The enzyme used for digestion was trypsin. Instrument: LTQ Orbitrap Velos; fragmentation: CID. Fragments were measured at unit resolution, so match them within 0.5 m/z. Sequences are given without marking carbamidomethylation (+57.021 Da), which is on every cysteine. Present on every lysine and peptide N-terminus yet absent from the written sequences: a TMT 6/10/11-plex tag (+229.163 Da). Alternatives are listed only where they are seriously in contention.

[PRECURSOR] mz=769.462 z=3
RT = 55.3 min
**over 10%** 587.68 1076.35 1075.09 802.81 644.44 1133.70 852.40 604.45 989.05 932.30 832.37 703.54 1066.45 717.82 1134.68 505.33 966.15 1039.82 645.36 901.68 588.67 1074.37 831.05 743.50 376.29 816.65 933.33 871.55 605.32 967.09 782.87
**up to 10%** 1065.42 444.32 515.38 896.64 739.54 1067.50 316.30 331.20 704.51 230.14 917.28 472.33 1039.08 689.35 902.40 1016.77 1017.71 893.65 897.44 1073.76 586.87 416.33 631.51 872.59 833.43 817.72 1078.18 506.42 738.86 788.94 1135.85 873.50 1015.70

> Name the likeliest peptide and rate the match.
TIAEVSTSDKIVVEK, 99%

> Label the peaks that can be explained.
y1 at 376.29, y2 at 505.33, y3 at 604.45, y4 at 703.54, y5 at 816.65, y6++ at 587.68, y10++ at 782.87, y11++ at 832.37, y12++ at 896.64, y13++ at 932.30, y14++ at 989.05, b1 at 331.20, b2 at 444.32, b3 at 515.38, b4 at 644.44, b5 at 743.50, b9 at 1133.70, b11++ at 802.81, b12++ at 852.40, b13++ at 901.68, b14++ at 966.15, a2 at 416.33, y2 iso1 at 506.42, y3 iso1 at 605.32, b4 iso1 at 645.36, y4 iso1 at 704.51, y5 iso1 at 817.72, b9 iso1 at 1134.68

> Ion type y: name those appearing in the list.
y1, y2, y3, y4, y5, y6, y10, y11, y12, y13 and y14.

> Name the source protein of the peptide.
UDP-glucose 6-dehydrogenase (PCAL00307_LOCUS2929, A0A7S3ZM88), residues 205 to 219 (other genes whose proteins hold it: 1).

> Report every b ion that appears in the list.
b1, b2, b3, b4, b5, b9, b11, b12, b13 and b14.